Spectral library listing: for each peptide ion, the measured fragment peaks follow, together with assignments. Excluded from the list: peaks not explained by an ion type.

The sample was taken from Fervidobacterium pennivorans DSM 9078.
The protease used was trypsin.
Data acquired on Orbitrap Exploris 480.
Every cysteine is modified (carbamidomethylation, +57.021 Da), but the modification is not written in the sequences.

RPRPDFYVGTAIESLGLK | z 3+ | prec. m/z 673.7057
	120.081; 454 imm(F)
	129.102; 797 y1-H2O
	130.086; 486 y1-NH3
	136.076; 680 imm(Y)
	147.113; 820 y1
	201.123; 70 internal SL
	242.185; 85 y2-H2O
	243.135; 70 internal IE
	258.144; 71 internal VGT
	260.197; 417 y2
	311.674; 999 b5²⁺
	317.218; 316 y3
	430.301; 99 y4
	466.738; 188 b7²⁺
	516.275; 117 b8²⁺
	517.340; 160 y5
	544.785; 72 b9²⁺
	595.310; 104 b10²⁺
	605.315; 72 b5-NH3
	622.337; 154 b5
	630.826; 463 b11²⁺
	646.376; 139 y6
	667.704; 109 parent-H2O³⁺
	668.032; 162 parent-NH3³⁺
	687.368; 287 b12²⁺
	751.890; 523 b13²⁺
	752.389; 636 b6-NH3
	786.400; 315 b14-H2O²⁺
	795.406; 492 b14²⁺
	830.502; 87 y8
	851.943; 136 b15²⁺
	871.946; 83 b16-NH3²⁺
	880.460; 934 b16²⁺
	915.443; 204 b7-NH3
	923.006; 182 y17-H2O²⁺
	937.005; 186 b17²⁺
	988.564; 305 y10
	1087.625; 88 y11
	1397.766; 193 y13
Assignment confidence: very high

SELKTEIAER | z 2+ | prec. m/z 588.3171
	175.119; 171 y1
	189.087; 204 a2
	217.082; 560 b2
	375.197; 75 y3
	415.227; 49 y7-NH3²⁺
	423.737; 159 y7²⁺
	480.280; 117 y8²⁺
	488.285; 100 y4
	492.745; 82 b9-NH3²⁺
	579.313; 66 parent-H2O²⁺
	617.323; 203 y5
	700.358; 94 y6-H2O
	718.372; 999 y6
	846.465; 477 y7
	959.549; 188 y8
Assignment confidence: very high

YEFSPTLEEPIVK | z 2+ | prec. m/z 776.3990
	120.081; 427 imm(F)
	129.102; 325 y1-H2O
	130.086; 71 y1-NH3
	136.076; 999 imm(Y)
	147.113; 162 y1
	246.180; 92 y2
	265.118; 542 a2
	293.113; 718 b2
	440.177; 70 b3
	456.318; 365 y4
	513.300; 164 y9²⁺
	567.345; 54 y5-H2O
	570.276; 83 internal PTLEE
	585.363; 67 y5
	714.406; 120 y6
	827.485; 120 y7
	928.538; 130 y8
	1025.586; 528 y9
	1112.617; 210 y10
	1259.685; 211 y11
Assignment confidence: very high

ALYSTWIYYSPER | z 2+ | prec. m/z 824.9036
	136.076; 999 imm(Y)
	157.133; 380 a2
	159.091; 216 imm(W)
	175.119; 338 y1
	185.128; 316 b2
	348.193; 130 b3
	384.187; 107 y3-NH3
	401.218; 170 y3
	471.219; 57 y4-NH3
	488.246; 300 y4
	651.309; 315 y5
	704.336; 58 b6-H2O
	814.372; 844 y6
	927.455; 681 y7
	1113.534; 566 y8
	1196.579; 195 y9-H2O
	1214.582; 271 y9
	1301.614; 356 y10
	1464.678; 171 y11
Assignment confidence: very high